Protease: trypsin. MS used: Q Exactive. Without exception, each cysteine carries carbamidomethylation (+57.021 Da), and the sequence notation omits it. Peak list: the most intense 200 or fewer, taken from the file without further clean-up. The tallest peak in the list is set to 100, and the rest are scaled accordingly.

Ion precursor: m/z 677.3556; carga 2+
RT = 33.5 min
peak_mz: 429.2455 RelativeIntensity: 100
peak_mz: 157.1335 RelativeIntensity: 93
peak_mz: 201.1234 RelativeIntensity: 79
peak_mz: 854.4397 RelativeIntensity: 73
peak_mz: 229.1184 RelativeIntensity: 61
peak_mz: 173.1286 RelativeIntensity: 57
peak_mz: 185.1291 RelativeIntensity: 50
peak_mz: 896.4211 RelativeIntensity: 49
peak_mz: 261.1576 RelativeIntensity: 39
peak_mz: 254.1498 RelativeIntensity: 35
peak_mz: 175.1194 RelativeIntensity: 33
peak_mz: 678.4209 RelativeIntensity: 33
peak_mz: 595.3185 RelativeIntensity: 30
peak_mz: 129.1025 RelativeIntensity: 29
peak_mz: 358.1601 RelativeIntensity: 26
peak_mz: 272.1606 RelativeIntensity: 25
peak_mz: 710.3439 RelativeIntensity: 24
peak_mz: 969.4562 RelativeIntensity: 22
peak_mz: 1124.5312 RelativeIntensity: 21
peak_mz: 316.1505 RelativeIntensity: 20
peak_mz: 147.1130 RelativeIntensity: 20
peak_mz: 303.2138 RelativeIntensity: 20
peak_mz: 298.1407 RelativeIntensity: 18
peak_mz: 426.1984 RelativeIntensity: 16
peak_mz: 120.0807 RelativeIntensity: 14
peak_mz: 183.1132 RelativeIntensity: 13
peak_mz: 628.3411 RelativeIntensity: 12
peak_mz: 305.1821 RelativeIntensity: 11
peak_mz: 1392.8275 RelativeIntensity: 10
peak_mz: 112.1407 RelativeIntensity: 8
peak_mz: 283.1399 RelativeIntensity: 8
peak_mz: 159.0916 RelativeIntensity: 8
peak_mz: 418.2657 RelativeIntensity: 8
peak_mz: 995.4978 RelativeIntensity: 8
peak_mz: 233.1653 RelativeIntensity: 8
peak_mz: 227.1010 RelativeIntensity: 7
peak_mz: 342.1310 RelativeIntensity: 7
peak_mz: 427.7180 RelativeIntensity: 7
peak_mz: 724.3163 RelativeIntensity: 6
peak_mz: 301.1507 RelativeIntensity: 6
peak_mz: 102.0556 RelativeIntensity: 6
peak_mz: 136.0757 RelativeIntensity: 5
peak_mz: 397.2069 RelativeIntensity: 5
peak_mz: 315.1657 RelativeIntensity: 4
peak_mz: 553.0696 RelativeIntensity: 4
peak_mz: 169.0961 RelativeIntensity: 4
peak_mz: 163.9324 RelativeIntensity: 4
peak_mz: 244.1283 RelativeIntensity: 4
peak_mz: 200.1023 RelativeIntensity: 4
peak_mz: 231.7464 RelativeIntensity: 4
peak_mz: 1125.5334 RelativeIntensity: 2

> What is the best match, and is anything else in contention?
ALSIDPEAQPANK, 99%

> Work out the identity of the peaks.
E immonium (102.0556), y1-18 (129.1025), y1 (147.1130), a2 (157.1335), int(PA) (169.0961), int(LS-28) (173.1286), int(LS-18) (183.1132), b2 (185.1291), int(AQ) (200.1023), int(LS) (201.1234), int(PE) (227.1010), y2-17 (244.1283), b3-18 (254.1498), y2 (261.1576), b3 (272.1606), int(PAN) (283.1399), int(PEA) (298.1407), y3-17 (315.1657), int(SID) (316.1505), int(DPE) (342.1310), int(PEAQ) (426.1984), y8(2+) (427.7180), y4 (429.2455), y6 (628.3411), y8 (854.4397), y9 (969.4562)
Probable second peptide in the scan: VEEVWDYEKR, charge 2, m/z 676.83; its peaks: y1 (175.1194), b2 (229.1184), y2 (303.2138), b3 (358.1601), y4 (595.3185), y5 (710.3439), y6 (896.4211), y7 (995.4978), y8 (1124.5312)